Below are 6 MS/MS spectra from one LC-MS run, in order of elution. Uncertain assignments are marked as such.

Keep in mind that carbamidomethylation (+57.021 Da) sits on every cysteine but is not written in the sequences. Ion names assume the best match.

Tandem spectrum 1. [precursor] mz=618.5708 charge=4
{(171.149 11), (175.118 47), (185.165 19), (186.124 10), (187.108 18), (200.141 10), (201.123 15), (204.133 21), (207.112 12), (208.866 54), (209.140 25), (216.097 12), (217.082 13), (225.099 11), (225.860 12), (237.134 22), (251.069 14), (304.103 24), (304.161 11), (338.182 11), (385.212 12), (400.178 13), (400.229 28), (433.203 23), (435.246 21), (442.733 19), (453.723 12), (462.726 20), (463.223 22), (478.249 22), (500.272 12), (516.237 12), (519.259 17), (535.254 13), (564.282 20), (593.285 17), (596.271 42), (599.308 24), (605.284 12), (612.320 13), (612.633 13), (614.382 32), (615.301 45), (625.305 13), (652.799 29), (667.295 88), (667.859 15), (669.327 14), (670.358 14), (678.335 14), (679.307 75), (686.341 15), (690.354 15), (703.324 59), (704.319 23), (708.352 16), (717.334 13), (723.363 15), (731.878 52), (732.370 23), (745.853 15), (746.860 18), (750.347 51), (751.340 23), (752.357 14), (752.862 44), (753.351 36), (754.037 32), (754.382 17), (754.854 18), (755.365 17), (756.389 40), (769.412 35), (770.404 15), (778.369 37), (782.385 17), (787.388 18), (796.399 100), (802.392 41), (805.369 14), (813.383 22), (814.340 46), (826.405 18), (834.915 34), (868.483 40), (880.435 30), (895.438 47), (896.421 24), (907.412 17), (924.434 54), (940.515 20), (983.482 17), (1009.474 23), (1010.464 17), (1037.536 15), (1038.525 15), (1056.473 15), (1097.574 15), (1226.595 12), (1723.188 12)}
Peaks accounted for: 669.327 y6; 1009.474 y9 +NPE; 652.799 y12++ +ASH; 703.324 y13++ +T; 752.862 y14++ +V; 802.392 y15++ +V; 880.435 y17++ +GV; 200.141 b2 +AK; 599.308 b6; 769.412 b8 +IG; 385.212 b8++; 868.483 b9 +V
Shortlist:
1) AKN(deam)GQVIGVVVTASHNPEHDNGVK 0.65
2) AKNGQ(deam)VIGVVVTASHNPEHDNGVK 0.15
3) another sequence or form 0.20

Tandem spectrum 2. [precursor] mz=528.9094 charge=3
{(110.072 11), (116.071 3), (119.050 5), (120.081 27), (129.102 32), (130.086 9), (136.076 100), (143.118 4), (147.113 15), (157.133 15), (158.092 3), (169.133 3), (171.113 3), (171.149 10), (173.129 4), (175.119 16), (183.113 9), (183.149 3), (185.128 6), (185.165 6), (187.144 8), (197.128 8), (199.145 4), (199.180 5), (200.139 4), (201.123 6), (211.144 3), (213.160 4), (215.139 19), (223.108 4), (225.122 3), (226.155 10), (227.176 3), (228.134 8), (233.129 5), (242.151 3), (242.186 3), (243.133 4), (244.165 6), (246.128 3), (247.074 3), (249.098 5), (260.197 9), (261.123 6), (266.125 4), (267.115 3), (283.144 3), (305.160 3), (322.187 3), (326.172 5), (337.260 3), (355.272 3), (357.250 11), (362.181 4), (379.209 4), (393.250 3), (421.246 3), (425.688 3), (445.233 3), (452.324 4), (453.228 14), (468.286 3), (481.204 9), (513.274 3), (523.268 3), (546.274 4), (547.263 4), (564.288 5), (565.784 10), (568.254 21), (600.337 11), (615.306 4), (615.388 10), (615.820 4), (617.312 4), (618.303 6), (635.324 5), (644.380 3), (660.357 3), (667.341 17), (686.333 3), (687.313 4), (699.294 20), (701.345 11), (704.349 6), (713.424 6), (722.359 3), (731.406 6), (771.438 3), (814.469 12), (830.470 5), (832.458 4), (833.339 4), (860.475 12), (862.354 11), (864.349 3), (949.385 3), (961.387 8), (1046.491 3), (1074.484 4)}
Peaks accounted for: 175.119 y1 +R; 322.187 y2 +F; 453.228 y3 +M; 568.254 y4 +D; 699.294 y5 +M; 862.354 y6 +Y; 949.385 y7 +S; 266.125 b2 +QH; 379.209 b3 +I; 564.288 b5 +AN; 635.324 b6 +A; 722.359 b7 +S; 158.092 y1-NH3; 305.160 y2-NH3; 249.098 b2-NH3; 362.181 b3-NH3; 546.274 b5-H2O; 547.263 b5-NH3; 617.312 b6-H2O; 618.303 b6-NH3; 704.349 b7-H2O; 110.072 imm H; 120.081 imm F; 136.076 imm Y
Shortlist:
1) QHIANASYMDMFR via the M+1 peak 0.99
Mods: none
Intensity explained: 38%
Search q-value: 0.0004

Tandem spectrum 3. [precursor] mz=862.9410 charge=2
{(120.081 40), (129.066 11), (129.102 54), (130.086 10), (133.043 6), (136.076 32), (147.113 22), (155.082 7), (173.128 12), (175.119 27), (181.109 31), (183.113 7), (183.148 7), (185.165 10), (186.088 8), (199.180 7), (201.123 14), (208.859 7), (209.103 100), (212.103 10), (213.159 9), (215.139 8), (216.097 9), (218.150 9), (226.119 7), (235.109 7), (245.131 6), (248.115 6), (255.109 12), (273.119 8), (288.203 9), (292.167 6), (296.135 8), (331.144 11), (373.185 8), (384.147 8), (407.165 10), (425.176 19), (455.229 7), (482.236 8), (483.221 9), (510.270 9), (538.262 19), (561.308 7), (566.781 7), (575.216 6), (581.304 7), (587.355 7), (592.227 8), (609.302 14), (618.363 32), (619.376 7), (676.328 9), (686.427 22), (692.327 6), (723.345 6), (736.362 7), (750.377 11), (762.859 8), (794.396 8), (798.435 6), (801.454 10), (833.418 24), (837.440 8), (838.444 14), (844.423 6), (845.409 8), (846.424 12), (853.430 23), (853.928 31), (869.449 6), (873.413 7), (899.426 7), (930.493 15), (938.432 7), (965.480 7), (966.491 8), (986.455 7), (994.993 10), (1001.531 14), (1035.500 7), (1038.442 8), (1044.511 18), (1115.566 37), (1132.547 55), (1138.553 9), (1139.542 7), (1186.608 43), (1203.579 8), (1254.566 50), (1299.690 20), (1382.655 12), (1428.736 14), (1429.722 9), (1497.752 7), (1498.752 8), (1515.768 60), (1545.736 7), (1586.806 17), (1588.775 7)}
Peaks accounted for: 175.119 y1 +R; 288.203 y2 +L; 587.355 y5 +AEV; 686.427 y6 +V; 801.454 y7 +D; 930.493 y8 +E; 1001.531 y9 +A; 1115.566 y10 +N; 1186.608 y11 +A; 1299.690 y12 +L; 1428.736 y13 +E; 1515.768 y14 +S; 1586.806 y15 +A; 209.103 b2 +HA; 296.135 b3 +S; 425.176 b4 +E; 538.262 b5 +L; 609.302 b6 +A; 723.345 b7 +N; 1038.442 b10 +AED; 1497.752 y14-H2O; 1498.752 y14-NH3; 407.165 b4-H2O; 181.109 a2; 510.270 a5; 581.304 a6; 853.430 prec-H2O++; 853.928 prec-NH3++; 185.165 int VL-CO; 186.088 int AN; 213.159 int VL
Shortlist:
1) HASELANAEDVAEVLR via the M+1 peak 0.99
Mods: none
Intensity explained: 43%
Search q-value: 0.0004

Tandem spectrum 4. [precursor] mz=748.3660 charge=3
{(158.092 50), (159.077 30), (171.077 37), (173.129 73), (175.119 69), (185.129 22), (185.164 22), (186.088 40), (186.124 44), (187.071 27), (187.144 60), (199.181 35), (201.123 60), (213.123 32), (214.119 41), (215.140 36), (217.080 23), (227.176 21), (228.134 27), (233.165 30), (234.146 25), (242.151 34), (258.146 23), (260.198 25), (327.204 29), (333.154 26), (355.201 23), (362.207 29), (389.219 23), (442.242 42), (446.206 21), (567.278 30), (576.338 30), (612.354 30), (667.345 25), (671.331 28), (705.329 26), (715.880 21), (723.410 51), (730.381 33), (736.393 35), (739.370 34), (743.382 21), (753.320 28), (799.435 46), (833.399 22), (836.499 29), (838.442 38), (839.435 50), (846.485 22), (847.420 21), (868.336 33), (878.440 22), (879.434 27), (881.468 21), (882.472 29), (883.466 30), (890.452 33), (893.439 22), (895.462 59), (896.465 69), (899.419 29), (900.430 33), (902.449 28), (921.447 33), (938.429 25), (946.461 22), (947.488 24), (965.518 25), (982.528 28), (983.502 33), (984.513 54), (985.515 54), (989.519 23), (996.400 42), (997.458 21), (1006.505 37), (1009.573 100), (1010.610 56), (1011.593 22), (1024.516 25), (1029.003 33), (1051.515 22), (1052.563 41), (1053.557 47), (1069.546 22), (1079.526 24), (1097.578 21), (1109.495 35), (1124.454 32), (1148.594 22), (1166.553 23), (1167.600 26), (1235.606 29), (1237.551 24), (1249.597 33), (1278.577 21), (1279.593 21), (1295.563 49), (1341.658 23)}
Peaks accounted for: 234.146 y2 +SK; 362.207 y3 +Q; 576.338 y5 +TL; 723.410 y6 +F; 836.499 y7 +L; 965.518 y8 +E; 1052.563 y9 +S; 1029.003 y17++; 186.088 b2 +NA; 847.420 y14-H2O++; 158.092 a2
Shortlist:
1) NATDERDM(ox)LQSELFTLQSK via the M+1 peak 0.65
2) another sequence or form 0.35

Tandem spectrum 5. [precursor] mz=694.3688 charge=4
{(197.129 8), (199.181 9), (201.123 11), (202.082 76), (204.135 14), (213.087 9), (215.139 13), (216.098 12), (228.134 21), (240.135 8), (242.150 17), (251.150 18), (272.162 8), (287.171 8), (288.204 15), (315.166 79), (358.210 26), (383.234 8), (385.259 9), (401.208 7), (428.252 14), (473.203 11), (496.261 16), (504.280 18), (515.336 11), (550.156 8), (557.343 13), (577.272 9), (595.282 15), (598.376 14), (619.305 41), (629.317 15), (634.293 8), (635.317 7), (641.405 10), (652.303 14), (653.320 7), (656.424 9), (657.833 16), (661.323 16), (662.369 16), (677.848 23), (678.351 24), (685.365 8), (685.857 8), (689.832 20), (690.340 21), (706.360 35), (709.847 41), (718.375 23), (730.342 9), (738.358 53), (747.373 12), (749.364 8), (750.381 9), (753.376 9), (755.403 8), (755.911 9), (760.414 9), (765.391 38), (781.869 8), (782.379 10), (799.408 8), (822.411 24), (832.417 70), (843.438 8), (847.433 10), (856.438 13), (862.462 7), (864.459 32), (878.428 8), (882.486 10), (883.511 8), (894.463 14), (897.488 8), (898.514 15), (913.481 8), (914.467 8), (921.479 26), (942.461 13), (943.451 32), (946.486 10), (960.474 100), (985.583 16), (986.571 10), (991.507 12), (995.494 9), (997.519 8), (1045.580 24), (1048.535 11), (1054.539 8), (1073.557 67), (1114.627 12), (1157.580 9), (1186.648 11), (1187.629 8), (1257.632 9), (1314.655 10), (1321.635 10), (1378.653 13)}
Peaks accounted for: 204.135 y2 +GK; 894.463 y8; 991.507 y9 +P; 496.261 y9++; 1048.535 y10 +G; 228.134 b2 +VQ; 862.462 b17++; 1054.539 b21++; 864.459 b9-H2O
Shortlist:
1) VQVKPSGDASKVEIDGLGPDDTFLVGK via the M+3 peak 0.60
2) another sequence or form 0.40

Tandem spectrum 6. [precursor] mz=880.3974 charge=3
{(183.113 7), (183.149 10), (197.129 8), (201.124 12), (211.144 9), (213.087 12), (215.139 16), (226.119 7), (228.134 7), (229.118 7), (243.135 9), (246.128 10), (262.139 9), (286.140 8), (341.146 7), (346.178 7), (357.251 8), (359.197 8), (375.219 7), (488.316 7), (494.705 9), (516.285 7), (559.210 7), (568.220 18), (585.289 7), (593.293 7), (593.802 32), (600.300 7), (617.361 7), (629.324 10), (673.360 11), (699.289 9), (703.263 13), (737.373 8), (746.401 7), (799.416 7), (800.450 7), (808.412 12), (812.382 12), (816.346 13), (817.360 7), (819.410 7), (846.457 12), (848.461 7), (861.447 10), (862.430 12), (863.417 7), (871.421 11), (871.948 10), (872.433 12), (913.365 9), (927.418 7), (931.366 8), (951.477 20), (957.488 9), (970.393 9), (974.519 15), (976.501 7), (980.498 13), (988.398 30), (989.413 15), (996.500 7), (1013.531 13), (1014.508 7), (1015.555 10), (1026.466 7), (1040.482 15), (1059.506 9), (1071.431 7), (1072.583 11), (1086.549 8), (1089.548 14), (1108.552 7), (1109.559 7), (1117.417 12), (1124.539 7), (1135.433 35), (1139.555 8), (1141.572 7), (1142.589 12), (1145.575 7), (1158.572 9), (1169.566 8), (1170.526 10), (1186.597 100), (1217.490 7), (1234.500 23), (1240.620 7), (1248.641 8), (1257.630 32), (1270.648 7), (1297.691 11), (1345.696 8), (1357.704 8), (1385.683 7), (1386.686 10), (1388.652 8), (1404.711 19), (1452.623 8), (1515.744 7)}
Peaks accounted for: 262.139 y2 +DK; 375.219 y3 +L; 488.316 y4 +L; 617.361 y5 +E; 846.457 y7 +TQ; 974.519 y8 +Q; 1089.548 y9 +D; 1186.597 y10 +P; 593.802 y10++; 1257.630 y11 +A; 629.324 y11++; 1404.711 y12 +F; 703.263 b6; 816.346 b7 +L; 931.366 b8 +D; 988.398 b9 +G; 494.705 b9++; 1135.433 b10 +M(ox); 568.220 b10++; 1234.500 b11 +V; 1452.623 b13 +FA; 957.488 y8-NH3; 1169.566 y10-NH3; 585.289 y10-NH3++; 1240.620 y11-NH3; 1386.686 y12-H2O; 913.365 b8-H2O; 970.393 b9-H2O; 1117.417 b10-H2O; 559.210 b10-H2O++; 201.124 int LD-CO; 213.087 int PD; 215.139 int EL-CO; 229.118 int LD; 243.135 int EL; 286.140 int LDG; 341.146 int PDQ
Shortlist:
1) EHGTDYLDGM(ox)VFAPDQTQELLDK via the M+1 peak 0.90
Mods: oxidation on M10
Intensity explained: 50%
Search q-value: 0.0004

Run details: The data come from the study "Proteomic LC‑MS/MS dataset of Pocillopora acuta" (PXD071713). The sample was prepared from Pocillopora acuta. Experimental condition: material: whole larvae (pool of 10); time: stage 4 settler. Digestion was done with trypsin. Instrument: Q Exactive HF (fragmentation by HCD).